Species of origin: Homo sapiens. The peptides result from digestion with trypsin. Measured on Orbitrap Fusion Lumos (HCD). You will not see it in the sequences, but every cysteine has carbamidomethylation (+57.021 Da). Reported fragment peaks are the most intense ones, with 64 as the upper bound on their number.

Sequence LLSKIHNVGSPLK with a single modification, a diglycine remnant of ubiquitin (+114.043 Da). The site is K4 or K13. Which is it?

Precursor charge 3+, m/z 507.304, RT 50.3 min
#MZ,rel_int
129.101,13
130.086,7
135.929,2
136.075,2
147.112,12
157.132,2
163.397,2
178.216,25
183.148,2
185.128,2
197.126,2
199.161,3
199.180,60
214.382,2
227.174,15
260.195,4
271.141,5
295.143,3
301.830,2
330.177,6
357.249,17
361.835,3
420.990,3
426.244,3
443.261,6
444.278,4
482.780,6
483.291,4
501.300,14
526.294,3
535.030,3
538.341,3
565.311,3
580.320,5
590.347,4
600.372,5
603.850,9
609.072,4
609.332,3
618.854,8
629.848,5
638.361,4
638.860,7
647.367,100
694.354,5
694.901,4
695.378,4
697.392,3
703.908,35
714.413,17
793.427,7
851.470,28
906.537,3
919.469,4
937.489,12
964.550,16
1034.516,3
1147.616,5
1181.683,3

The observation of y3 at 357.249, y8 at 851.470 and y9 at 964.550 is consistent with K4 and inconsistent with K13. Answer: K4 (LLSK(gg)IHNVGSPLK).

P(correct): 99%
Peak labels:
129.101,y1-H2O
130.086,y1-NH3
147.112,y1
199.180,a2
227.174,b2
260.195,y2
271.141,internal NVG
330.177,internal SK(gg)
357.249,y3
426.244,y8++
443.261,internal LSK(gg)
444.278,y4
482.780,y9++
483.291,y5-H2O
501.300,y5
580.320,internal SK(gg)IH
600.372,y6
603.850,y10++
638.361,y11-H2O++
638.860,y11-NH3++
647.367,y11++
694.901,y12-H2O++
697.392,y7-NH3
703.908,y12++
714.413,y7
851.470,y8
964.550,y9